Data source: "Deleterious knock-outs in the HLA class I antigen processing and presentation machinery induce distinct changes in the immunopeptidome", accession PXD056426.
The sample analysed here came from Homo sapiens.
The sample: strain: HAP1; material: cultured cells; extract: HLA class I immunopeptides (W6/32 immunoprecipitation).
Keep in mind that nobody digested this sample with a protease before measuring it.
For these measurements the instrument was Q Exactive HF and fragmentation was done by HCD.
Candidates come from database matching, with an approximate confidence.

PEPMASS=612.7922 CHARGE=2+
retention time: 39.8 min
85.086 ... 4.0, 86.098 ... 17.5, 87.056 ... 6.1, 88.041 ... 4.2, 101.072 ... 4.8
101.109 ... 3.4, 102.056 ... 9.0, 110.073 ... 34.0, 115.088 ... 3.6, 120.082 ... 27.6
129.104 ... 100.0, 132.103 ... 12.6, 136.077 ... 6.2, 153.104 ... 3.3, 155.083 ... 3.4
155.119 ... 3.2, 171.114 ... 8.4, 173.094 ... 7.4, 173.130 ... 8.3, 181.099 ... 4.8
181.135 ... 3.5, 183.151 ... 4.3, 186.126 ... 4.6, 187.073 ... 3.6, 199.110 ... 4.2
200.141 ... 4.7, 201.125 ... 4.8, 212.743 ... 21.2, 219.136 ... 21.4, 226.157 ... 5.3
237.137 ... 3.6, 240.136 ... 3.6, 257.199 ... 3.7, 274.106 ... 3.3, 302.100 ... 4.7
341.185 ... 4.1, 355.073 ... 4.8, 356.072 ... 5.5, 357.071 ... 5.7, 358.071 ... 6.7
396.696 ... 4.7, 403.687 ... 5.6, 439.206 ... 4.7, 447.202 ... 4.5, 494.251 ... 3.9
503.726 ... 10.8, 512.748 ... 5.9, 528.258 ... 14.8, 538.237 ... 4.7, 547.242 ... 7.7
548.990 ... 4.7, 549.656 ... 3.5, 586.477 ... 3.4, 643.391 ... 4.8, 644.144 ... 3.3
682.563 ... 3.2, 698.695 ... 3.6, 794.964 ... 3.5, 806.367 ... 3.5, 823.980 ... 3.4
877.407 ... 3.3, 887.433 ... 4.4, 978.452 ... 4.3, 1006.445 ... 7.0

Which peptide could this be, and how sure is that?
AEHRYYGESL
Estimated probability: 99%

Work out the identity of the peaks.
* 132.103 = y1
* 219.136 = y2
* 887.433 = y7
* 512.748 = y8^2
* 494.251 = b4
* 877.407 = b7
* 439.206 = b7^2
* 1006.445 = b8
* 503.726 = b8^2
* 547.242 = b9^2
* 201.125 = y2-H2O
* 538.237 = b9-H2O^2
* 173.094 = a2
* 978.452 = a8
* 274.106 = int(GES)
* 86.098 = L/I immonium
* 102.056 = E immonium
* 110.073 = H immonium
* 136.077 = Y immonium